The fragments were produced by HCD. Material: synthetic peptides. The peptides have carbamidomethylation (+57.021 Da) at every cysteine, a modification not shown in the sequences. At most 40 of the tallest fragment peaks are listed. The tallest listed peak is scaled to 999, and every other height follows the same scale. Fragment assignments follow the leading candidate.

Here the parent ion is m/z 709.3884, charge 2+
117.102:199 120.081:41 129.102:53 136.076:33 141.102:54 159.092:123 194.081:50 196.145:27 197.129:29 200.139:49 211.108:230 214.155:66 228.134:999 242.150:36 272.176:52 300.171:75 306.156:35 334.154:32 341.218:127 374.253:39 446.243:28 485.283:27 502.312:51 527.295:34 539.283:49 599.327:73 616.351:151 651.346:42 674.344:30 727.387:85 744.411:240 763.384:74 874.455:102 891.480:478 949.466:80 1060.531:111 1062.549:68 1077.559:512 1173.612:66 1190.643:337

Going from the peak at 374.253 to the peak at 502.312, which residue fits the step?
Subtraction gives 128.059, which matches the residue mass of glutamine (Q) (128.059).

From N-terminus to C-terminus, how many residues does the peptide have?
11 residues long.

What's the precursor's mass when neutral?
With 1.00728 as the proton mass, (m/z − 1.00728) × 2 = 1416.762 Da.

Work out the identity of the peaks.
y3 374.25
y4 502.31
y5 616.35
y6 744.41
y7 891.48
y7++ 446.24
y8 1077.56
y8++ 539.28
y9 1190.64
b2 228.13
b3 341.22
b4 527.30
y1-H2O 129.10
y4-NH3 485.28
y5-NH3 599.33
y5-NH3++ 300.17
y6-NH3 727.39
y7-NH3 874.46
y8-NH3 1060.53
y9-NH3 1173.61
y10-NH3++ 651.35
b2-NH3 211.11
a2 200.14
internal QI-CO 214.16
internal QI 242.15
internal WF 334.15
imm(F) 120.08
imm(W) 159.09

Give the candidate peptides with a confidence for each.
VQIWFQNQRAK, probability 0.99

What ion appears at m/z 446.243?
m/z 446.243 is y7++: the last 7 residues (FQNQRAK), charge 2+.

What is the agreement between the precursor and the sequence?
The calculated m/z is 709.3886, so the error is -0.3 ppm.

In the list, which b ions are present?
b2, b3 and b4.